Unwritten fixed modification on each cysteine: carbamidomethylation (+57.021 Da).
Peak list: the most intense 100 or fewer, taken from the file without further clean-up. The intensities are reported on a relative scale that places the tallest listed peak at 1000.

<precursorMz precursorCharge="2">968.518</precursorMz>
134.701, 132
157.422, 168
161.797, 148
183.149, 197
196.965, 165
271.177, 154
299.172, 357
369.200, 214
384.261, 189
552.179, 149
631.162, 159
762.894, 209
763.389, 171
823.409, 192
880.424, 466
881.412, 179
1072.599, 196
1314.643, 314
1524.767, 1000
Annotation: {"369.200": "y3 +GHR", "823.409": "y7", "880.424": "y8 +G", "1314.643": "y12", "1524.767": "y14 +PI", "762.894": "y14^2", "299.172": "b4", "271.177": "a4", "763.389": "y14^2 13C"}
Rank 1: LGAGIPIASYIGPEIN[+0.9840]GHR (strong, 90%)
Modifications: deamidation on N16; Matched intensity: 65%; Precursor neutral mass: 1935.021 Da; Order taken from the database: L1-G4, P6-I7, A8-I11, P13-N16, G17-R19

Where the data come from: The sample was taken from Candidatus Nitrosocaldus cavascurensis. Protease: trypsin. Run on Q Exactive HF. Processing: isotope clusters collapsed and converted to charge 1; other peaks left as measured.